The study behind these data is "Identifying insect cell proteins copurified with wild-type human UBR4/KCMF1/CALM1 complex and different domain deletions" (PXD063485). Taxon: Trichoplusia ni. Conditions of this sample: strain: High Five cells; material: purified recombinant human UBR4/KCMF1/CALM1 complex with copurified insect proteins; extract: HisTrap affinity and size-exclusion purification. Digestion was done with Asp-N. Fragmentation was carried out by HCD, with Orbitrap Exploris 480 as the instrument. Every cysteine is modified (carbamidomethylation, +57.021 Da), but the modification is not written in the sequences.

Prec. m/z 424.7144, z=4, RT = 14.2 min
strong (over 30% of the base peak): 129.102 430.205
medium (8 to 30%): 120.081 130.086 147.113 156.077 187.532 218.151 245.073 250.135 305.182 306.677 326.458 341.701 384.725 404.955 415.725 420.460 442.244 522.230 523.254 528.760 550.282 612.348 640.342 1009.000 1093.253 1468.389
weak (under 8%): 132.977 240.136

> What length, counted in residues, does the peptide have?
It has 15 residues.

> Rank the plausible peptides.
DTRGPIKEDNQHSAK (very strong, 99%)

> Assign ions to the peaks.
129.102 (y1-H2O) | 130.086 (y1-NH3) | 147.113 (y1) | 218.151 (y2) | 305.182 (y3) | 384.725 (b7++) | 420.460 (precursor-NH3++++) | 430.205 (b4) | 442.244 (y4) | 528.760 (y9++) | 612.348 (a6) | 640.342 (b6)

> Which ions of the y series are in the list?
y1, y2, y3, y4 and y9.

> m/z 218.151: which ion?
m/z 218.151 corresponds to y2, i.e. the last 2 residues (AK), charge 1+.